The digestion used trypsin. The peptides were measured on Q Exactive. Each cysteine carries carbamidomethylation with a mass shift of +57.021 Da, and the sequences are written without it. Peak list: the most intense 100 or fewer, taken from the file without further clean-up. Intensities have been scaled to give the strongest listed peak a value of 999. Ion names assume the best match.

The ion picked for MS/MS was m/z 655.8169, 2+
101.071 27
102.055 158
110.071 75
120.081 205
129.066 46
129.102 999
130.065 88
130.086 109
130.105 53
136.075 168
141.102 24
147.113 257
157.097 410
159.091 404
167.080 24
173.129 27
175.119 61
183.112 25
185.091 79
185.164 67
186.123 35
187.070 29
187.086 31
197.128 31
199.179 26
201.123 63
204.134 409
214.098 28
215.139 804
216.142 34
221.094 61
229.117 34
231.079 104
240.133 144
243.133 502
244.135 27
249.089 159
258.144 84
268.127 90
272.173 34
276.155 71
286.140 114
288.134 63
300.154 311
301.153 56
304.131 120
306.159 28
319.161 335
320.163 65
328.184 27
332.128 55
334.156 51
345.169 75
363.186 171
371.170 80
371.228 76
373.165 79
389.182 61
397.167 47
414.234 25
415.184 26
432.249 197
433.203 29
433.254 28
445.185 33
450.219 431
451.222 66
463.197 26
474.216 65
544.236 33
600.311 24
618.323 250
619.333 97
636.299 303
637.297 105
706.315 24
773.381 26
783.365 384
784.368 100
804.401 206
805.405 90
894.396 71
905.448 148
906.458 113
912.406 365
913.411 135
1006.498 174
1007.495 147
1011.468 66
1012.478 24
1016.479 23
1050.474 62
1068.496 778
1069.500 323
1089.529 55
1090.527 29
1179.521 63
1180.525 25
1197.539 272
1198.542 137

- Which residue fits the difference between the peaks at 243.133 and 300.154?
  Gap: 57.021 | Match: glycine (G) | Residue mass: 57.021

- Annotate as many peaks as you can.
  y1 147.113, y2 276.155, y3 363.186, y4 450.219, y5 636.299, y6 783.365, y7 912.406, y8 1011.468, y9 1068.496, y10 1197.539, b2 243.133, b3 300.154, y1-H2O 129.102, y1-NH3 130.086, y2-H2O 258.144, y7-H2O 894.396, y10-H2O 1179.521, a2 215.139, internal-GV 157.097, internal-EG 187.070, internal-VE-CO 201.123, internal-VE 229.117, internal-EGV-H2O 268.127, internal-EGV 286.140, internal-FW-CO 306.159, internal-FW 334.156, internal-EGVE 415.184, internal-EFW-H2O 445.185, internal-EFW 463.197, imm E 102.055, imm F 120.081, imm W 159.091, y1-H2O 13C 130.105, a2 13C 216.142, b2 13C 244.135, y4 13C 451.222, y5 13C 637.297, y6 13C 784.368, y7 13C 913.411, y8 13C 1012.478, y9 13C 1069.500, y10-H2O 13C 1180.525, y10 13C 1198.542

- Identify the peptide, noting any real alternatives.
  IEGVEFWSSEK
Certainty: 99%

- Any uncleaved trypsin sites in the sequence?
  It has none.

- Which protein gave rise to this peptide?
  Reverse transcriptase domain-containing protein (MEDL_39493, A0A8S3SXN3), residues 222 to 232.